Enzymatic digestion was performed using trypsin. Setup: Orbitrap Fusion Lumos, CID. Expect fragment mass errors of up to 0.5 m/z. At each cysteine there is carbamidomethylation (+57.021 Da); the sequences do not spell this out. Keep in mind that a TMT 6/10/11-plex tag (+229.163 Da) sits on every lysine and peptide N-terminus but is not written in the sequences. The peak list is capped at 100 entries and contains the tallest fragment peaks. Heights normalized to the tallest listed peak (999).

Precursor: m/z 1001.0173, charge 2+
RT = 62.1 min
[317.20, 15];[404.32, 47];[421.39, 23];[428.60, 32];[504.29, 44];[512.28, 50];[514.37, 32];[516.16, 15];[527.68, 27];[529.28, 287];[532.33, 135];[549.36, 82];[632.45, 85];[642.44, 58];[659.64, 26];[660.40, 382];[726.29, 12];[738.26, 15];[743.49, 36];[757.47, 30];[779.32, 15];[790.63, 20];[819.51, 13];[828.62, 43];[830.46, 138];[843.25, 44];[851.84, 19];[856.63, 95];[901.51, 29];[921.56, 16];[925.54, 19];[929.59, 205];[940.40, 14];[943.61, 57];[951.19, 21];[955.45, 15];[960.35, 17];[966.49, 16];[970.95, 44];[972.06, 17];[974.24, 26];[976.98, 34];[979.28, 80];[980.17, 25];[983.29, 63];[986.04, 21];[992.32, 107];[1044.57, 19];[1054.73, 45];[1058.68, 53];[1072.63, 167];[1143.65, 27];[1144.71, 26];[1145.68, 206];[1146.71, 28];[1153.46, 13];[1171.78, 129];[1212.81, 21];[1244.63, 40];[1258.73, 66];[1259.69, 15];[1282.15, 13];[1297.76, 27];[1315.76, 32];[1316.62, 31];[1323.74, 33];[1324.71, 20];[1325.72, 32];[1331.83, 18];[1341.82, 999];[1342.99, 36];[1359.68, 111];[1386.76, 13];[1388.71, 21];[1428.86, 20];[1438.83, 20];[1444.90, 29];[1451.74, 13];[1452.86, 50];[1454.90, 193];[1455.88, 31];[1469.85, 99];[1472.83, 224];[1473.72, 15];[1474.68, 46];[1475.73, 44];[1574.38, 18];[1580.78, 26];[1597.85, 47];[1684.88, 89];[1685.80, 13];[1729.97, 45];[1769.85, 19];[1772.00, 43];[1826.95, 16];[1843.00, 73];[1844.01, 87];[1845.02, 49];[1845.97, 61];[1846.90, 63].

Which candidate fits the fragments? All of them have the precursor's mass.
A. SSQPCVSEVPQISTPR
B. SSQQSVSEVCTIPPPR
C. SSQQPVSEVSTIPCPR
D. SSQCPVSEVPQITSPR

C: SSQQPVSEVSTIPCPR. Per candidate, the matched b and y ions number 11 for A, 11 for B, 27 for C and 11 for D.

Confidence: very high
Matched peaks: 1341.82 (y12), 660.40 (b4), 529.28 (y4), 1472.83 (b12), 1145.68 (y10), 929.59 (y8), 1454.90 (b12-H2O), 1072.63 (b8), 830.46 (y7), 532.33 (b3), 1171.78 (b9), 1359.68 (b11), 992.32 (p-H2O 2+), 1469.85 (y13), 856.63 (b6), 1684.88 (y15), 632.45 (a4), 1258.73 (b10), 943.61 (b7), 1058.68 (y9), 1452.86 (y13-NH3), 512.28 (y4-NH3), 404.32 (b2), 1597.85 (y14), 1054.73 (b8-H2O), 1729.97 (b14), 504.29 (a3), 828.62 (a6), 1244.63 (y11), 743.49 (y6), 1342.99 (y12 isotope), 1323.74 (y12-H2O), 514.37 (b3-H2O), 757.47 (b5), 1444.90 (a12), 1146.71 (y10 isotope), 1143.65 (a9), 1580.78 (y14-NH3), 925.54 (b7-H2O), 1826.95 (b15), 1259.69 (b10 isotope), 1473.72 (b12 isotope), 1685.80 (y15 isotope)